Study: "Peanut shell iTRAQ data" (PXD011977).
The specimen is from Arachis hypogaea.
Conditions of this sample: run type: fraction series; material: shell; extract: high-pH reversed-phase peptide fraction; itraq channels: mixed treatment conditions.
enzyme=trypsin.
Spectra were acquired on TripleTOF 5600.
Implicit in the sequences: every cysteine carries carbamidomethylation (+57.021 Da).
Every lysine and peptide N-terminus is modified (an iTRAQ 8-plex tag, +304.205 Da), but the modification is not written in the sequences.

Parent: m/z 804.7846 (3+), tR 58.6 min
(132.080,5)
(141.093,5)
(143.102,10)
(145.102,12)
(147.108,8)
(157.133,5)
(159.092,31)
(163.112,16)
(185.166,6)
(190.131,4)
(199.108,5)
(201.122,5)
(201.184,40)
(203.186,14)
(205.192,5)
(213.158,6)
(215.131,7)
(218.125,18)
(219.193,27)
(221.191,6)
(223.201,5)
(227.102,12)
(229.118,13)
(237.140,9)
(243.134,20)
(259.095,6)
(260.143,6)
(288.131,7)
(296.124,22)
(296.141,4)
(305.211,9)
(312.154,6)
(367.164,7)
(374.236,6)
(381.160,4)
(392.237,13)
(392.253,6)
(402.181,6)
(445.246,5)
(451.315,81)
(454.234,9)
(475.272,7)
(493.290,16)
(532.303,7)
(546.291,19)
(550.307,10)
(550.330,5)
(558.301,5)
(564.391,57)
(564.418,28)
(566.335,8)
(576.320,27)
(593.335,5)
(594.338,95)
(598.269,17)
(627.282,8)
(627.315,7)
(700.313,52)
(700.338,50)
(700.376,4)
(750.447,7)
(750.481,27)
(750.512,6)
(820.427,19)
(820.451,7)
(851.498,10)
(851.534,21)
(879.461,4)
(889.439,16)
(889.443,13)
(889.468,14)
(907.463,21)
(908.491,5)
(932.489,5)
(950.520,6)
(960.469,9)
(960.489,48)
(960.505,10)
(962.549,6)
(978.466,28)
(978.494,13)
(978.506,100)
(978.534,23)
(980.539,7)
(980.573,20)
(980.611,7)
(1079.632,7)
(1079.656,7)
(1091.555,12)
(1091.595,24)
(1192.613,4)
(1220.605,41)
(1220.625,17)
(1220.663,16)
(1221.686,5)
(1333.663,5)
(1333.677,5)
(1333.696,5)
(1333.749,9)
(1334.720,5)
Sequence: STTPESAIEIVETWLK
Posterior probability: 99%
Also possible: none close
Elemental formula: C95[13C]14H178N24[15N]2O34
Calculated monoisotopic mass: 2411.3409 Da
Mass error: -3.7 ppm
Explained intensity: 49%
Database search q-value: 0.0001
Observed mass: 2411.332 Da
Peaks accounted for: 159.09 -> imm. W, 185.17 -> int. IV-CO, 199.11 -> int. TP, 201.12 -> int. VE-CO, 213.16 -> int. IV, 227.10 -> int. PE, 229.12 -> int. VE, 243.13 -> int. IE, 288.13 -> int. TW, 305.21 -> intact tag, 392.24 -> b1, 451.32 -> y1, 475.27 -> b2-H2O, 493.29 -> b2, 564.39 -> y2, 566.34 -> a3, 576.32 -> b3-H2O, 594.34 -> b3, 750.48 -> y3, 820.43 -> b5, 851.53 -> y4, 889.47 -> b6-H2O, 907.46 -> b6, 960.49 -> b7-H2O, 962.55 -> y5-H2O, 978.51 -> b7, 980.57 -> y5, 1079.63 -> y6, 1091.60 -> b8, 1220.63 -> b9, 1333.70 -> b10